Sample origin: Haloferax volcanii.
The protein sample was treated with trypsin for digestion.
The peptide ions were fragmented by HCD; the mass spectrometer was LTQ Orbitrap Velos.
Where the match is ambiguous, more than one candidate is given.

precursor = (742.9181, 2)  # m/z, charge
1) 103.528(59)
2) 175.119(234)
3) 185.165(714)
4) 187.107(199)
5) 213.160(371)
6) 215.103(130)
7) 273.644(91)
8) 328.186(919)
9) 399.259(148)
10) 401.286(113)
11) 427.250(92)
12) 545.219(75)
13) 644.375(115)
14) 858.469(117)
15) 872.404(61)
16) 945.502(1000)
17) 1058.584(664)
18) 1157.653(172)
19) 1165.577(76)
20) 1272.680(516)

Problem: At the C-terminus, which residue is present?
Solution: Arginine [R].

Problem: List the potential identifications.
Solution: LVDVISDVNELIR, confident, 99%

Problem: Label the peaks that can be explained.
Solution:
175.119: y1
185.165: a2
187.107: internal VD-CO
213.160: b2
215.103: internal VD
328.186: b3
401.286: y3
644.375: y5
858.469: y7
945.502: y8
1058.584: y9
1157.653: y10
1272.680: y11